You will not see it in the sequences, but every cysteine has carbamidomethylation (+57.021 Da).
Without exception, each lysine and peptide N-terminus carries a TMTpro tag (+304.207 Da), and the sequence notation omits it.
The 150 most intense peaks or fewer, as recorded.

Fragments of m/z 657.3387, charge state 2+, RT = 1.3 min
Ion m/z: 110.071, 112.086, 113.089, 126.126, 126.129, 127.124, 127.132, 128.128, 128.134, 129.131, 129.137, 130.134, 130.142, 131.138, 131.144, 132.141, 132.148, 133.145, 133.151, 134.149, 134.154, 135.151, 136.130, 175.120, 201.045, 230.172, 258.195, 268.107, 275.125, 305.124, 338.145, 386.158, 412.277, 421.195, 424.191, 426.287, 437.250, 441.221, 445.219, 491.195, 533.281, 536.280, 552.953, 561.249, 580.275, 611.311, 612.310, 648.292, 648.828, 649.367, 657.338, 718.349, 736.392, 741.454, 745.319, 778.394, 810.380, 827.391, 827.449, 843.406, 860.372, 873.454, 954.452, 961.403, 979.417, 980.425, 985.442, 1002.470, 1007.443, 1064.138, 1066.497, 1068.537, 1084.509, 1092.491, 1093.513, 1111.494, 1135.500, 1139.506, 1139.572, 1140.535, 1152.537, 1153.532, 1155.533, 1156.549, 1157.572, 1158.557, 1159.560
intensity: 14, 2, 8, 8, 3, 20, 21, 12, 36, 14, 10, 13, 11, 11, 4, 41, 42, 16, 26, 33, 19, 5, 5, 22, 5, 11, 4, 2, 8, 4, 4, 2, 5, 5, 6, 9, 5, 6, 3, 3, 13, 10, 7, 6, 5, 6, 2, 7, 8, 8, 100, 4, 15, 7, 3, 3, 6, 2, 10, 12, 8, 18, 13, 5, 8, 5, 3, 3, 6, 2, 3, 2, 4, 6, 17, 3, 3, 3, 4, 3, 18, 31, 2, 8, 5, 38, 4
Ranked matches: {"CALSHHER": "fairly high, 90%"}
Mods: only the fixed ones; Theoretical neutral mass: 1312.6631 Da; Mass error: -0.2 ppm; Intensity explained: 62%; Bond coverage: 5 of 7; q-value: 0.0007; Protein's organism: Homo sapiens; Measured neutral mass: 1312.663 Da; Cleavage: one end was not made by the enzyme
Fragment assignments:
prec^2+ 657.34
reporter 132.15
reporter 132.14
reporter 128.13
reporter 134.15
reporter 133.15
y1 175.12
reporter 127.13
reporter 127.12
reporter 134.15
b5 873.45
reporter 133.15
b4 736.39
imm H 110.07
reporter 129.13
reporter 130.13
reporter 128.13
reporter 131.14
reporter 130.14
reporter 129.14
b2 536.28
prec-17^2+ 648.83
reporter 126.13
b3 649.37
y5-17 648.29
y3 441.22
y3-17 424.19
y4-17 561.25
reporter 135.15
a1 437.25
b7 1139.57
reporter 131.14
reporter 126.13
y6 778.39
imm R-17 112.09

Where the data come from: Origin (species): Homo sapiens. Sample details: run type: fraction series; material: spinal cord tissue; extract: high-pH reversed-phase peptide fraction; fraction: 58. Proteins were proteolysed with trypsin. Which instrument and fragmentation? Orbitrap Astral and HCD.